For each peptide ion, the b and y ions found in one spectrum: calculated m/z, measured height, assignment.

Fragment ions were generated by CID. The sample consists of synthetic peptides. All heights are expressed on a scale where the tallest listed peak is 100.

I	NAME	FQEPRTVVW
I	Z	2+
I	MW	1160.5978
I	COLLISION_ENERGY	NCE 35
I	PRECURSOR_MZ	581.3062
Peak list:
205.097 [40] [y1+]
276.134 [37] [b2+]
304.166 [22] [y2+]
380.193 [4] [b6++]
403.234 [25] [y3+]
405.177 [29] [b3+]
429.727 [7] [b7++]
443.743 [2] [y7++]
479.261 [28] [b8++]
502.230 [9] [b4+]
504.282 [1] [y4+]
507.772 [6] [y8++]
658.331 [3] [b5+]
660.383 [1] [y5+]
757.436 [63] [y6+]
759.378 [32] [b6+]
858.447 [39] [b7+]
886.478 [64] [y7+]
957.515 [100] [b8+]

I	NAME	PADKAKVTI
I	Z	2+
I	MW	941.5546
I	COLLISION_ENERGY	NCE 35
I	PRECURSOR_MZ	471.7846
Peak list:
169.097 [12] [b2+]
233.150 [26] [y2+]
284.124 [15] [b3+]
306.179 [2] [b6++]
330.226 [3] [y6++]
332.218 [2] [y3+]
355.713 [9] [b7++]
387.740 [8] [y7++]
406.237 [100] [b8++]
412.219 [12] [b4+]
423.258 [15] [y8++]
460.313 [8] [y4+]
483.256 [6] [b5+]
531.350 [17] [y5+]
611.351 [12] [b6+]
659.445 [13] [y6+]
710.420 [30] [b7+]
774.472 [28] [y7+]
811.467 [6] [b8+]
845.509 [11] [y8+]

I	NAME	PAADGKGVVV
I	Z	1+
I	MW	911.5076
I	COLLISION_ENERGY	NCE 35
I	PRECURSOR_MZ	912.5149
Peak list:
355.161 [8] [b4+]
412.183 [3] [b5+]
540.278 [26] [b6+]
558.361 [13] [y6+]
597.299 [4] [b7+]
673.388 [4] [y7+]
696.367 [60] [b8+]
744.425 [2] [y8+]
795.436 [100] [b9+]
815.462 [2] [y9+]

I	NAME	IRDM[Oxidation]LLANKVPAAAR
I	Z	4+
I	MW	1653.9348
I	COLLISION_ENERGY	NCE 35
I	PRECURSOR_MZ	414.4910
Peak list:
243.145 [21] [y5++]
246.156 [1] [y2+]
299.847 [3] [y9+++]
317.193 [6] [y3+]
323.173 [10] [b5++]
337.542 [7] [y10+++]
356.727 [2] [y7++]
357.871 [3] [b9+++]
375.236 [1] [y11+++]
379.715 [24] [b6++]
385.219 [5] [b3+]
388.230 [4] [y4+]
390.894 [5] [b10+++]
423.245 [2] [b11+++]
446.924 [4] [b12+++]
449.267 [100] [y9++]
470.603 [1] [b13+++]
485.283 [26] [y5+]
505.809 [12] [y10++]
514.624 [2] [y14+++]
532.255 [3] [b4+]
536.303 [14] [b9++]
584.352 [3] [y6+]
585.837 [18] [b10++]
645.339 [16] [b5+]
758.423 [1] [b6+]

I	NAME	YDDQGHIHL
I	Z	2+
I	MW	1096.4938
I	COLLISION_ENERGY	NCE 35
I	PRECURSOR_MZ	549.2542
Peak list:
269.161 [9] [y2+]
279.098 [10] [b2+]
352.696 [4] [y6++]
382.245 [15] [y3+]
394.124 [13] [b3+]
410.209 [25] [y7++]
467.723 [9] [y8++]
483.707 [100] [b8++]
519.304 [7] [y4+]
522.183 [5] [b4+]
576.325 [20] [y5+]
579.205 [1] [b5+]
704.384 [9] [y6+]
716.263 [18] [b6+]
819.411 [15] [y7+]
829.348 [6] [b7+]
934.438 [4] [y8+]
966.406 [2] [b8+]

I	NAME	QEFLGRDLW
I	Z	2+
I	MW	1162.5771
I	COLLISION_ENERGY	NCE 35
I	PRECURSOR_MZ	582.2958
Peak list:
205.097 [33] [y1+]
258.108 [11] [b2+]
318.181 [11] [y2+]
405.177 [11] [b3+]
453.745 [17] [y7++]
480.251 [17] [b8++]
518.261 [11] [b4+]
589.309 [6] [y4+]
646.331 [100] [y5+]
759.415 [22] [y6+]
906.483 [33] [y7+]
959.495 [33] [b8+]

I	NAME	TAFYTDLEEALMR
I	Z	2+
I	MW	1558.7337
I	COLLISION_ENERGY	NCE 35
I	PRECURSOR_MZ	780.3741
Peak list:
306.159 [18] [y2+]
320.160 [16] [b3+]
419.243 [23] [y3+]
483.224 [10] [b4+]
490.281 [25] [y4+]
539.266 [2] [y9++]
584.271 [8] [b5+]
619.323 [33] [y5+]
620.798 [7] [y10++]
694.332 [100] [y11++]
699.298 [11] [b6+]
729.850 [3] [y12++]
748.366 [49] [y6+]
812.383 [14] [b7+]
861.450 [21] [y7+]
941.425 [14] [b8+]
976.477 [49] [y8+]
1070.468 [14] [b9+]
1077.525 [86] [y9+]
1141.505 [18] [b10+]
1240.588 [49] [y10+]
1254.589 [18] [b11+]
1385.629 [11] [b12+]
1387.656 [18] [y11+]

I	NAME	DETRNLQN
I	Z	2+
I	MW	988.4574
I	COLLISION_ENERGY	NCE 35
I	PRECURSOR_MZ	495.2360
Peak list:
245.077 [9] [b2+]
261.119 [11] [y2+]
346.124 [3] [b3+]
365.180 [3] [b6++]
373.201 [8] [y6++]
374.203 [8] [y3+]
429.209 [55] [b7++]
437.723 [17] [y7++]
488.246 [6] [y4+]
502.226 [3] [b4+]
616.269 [6] [b5+]
644.347 [5] [y5+]
729.353 [35] [b6+]
745.395 [15] [y6+]
857.411 [100] [b7+]

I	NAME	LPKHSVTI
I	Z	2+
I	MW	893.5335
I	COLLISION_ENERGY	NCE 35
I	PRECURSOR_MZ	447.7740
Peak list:
132.102 [1] [y1+]
211.144 [3] [b2+]
233.150 [34] [y2+]
332.218 [6] [y3+]
339.239 [5] [b3+]
342.706 [3] [y6++]
382.227 [60] [b7++]
391.232 [100] [y7++]
419.250 [2] [y4+]
476.298 [2] [b4+]
556.309 [7] [y5+]
563.330 [2] [b5+]
662.398 [34] [b6+]
684.404 [10] [y6+]
763.446 [7] [b7+]
781.457 [11] [y7+]

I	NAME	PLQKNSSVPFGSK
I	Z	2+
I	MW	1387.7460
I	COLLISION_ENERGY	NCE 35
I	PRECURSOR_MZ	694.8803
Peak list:
211.144 [3] [b2+]
234.145 [1] [y2+]
291.166 [6] [y3+]
339.203 [20] [b3+]
438.235 [4] [y4+]
461.735 [4] [y9++]
467.298 [11] [b4+]
476.267 [1] [b9++]
525.783 [3] [y10++]
535.287 [100] [y5+]
549.801 [4] [b10++]
578.311 [1] [b11++]
581.341 [46] [b5+]
589.812 [20] [y11++]
621.828 [5] [b12++]
634.356 [8] [y6+]
646.354 [15] [y12++]
668.373 [5] [b6+]
721.388 [10] [y7+]
755.405 [6] [b7+]
808.420 [25] [y8+]
854.473 [67] [b8+]
922.463 [58] [y9+]
951.526 [4] [b9+]
1050.558 [30] [y10+]
1098.594 [8] [b10+]
1155.616 [2] [b11+]
1178.616 [7] [y11+]
1242.648 [3] [b12+]

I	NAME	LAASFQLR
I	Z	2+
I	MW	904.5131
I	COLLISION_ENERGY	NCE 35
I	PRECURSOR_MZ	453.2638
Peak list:
175.119 [3] [y1+]
185.128 [33] [b2+]
256.166 [10] [b3+]
288.203 [6] [y2+]
343.198 [6] [b4+]
361.203 [11] [y6++]
396.722 [2] [y7++]
416.262 [9] [y3+]
490.266 [3] [b5+]
563.330 [18] [y4+]
618.325 [3] [b6+]
650.362 [30] [y5+]
721.399 [100] [y6+]
731.409 [3] [b7+]
792.436 [9] [y7+]

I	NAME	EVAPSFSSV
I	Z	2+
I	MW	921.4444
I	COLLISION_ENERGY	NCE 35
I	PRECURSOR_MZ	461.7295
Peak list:
205.118 [26] [y2+]
229.118 [19] [b2+]
292.150 [52] [y3+]
300.155 [26] [b3+]
439.219 [30] [y4+]
484.240 [7] [b5+]
526.251 [4] [y5+]
623.304 [100] [y6+]
631.309 [63] [b6+]
694.341 [19] [y7+]
718.341 [37] [b7+]
805.373 [63] [b8+]